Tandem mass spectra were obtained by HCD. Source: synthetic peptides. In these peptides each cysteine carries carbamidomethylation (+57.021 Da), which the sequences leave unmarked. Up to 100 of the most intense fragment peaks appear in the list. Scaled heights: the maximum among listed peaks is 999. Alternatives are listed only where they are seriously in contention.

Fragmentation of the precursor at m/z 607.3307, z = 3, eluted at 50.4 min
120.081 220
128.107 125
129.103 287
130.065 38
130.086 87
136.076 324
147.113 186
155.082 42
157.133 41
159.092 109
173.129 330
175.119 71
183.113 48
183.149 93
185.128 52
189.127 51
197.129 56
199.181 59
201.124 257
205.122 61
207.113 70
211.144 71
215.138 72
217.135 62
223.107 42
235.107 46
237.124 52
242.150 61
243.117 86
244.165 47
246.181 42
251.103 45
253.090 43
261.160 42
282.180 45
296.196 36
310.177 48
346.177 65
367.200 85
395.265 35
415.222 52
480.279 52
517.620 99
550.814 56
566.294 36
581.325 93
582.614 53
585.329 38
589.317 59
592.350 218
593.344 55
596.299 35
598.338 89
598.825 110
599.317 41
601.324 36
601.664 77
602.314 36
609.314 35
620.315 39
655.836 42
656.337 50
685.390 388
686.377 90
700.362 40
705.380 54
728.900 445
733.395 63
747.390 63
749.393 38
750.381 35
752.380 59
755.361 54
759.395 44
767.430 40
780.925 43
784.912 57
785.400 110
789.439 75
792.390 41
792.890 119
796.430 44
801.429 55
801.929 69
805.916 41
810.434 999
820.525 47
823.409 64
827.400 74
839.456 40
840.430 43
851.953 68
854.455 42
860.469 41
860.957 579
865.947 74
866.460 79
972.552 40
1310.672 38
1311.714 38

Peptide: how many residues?
Its length is 15 residues.

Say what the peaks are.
[(120.081, "imm(F)"), (129.103, "y1-18"), (130.086, "y1-17"), (136.076, "imm(Y)"), (147.113, "y1"), (159.092, "imm(W)"), (173.129, "a2"), (183.113, "b2-18"), (197.129, "IT-18 internal"), (201.124, "b2"), (207.113, "FS-28 internal"), (215.138, "IT internal"), (223.107, "YS-28 internal"), (235.107, "FS internal"), (251.103, "YS internal"), (310.177, "y2"), (346.177, "b3-18"), (367.200, "y3"), (480.279, "y4"), (581.325, "y5"), (592.350, "y10^2"), (601.324, "p-18^3"), (685.390, "y11^2"), (728.900, "y12^2"), (747.390, "b13-17^2"), (801.429, "y13-18^2"), (801.929, "y13-17^2"), (810.434, "y13^2"), (851.953, "y14-18^2"), (860.957, "y14^2")]

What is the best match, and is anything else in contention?
VTYSWFSRVITLGYK 0.99

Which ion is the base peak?
The signal at m/z 810.434 corresponds to y13^2, namely the last 13 residues (YSWFSRVITLGYK), charge 2+.

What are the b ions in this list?
b2.

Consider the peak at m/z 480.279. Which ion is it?
Ion: y4. m/z: 480.279. Corresponds to the last 4 residues (LGYK), charge 1+.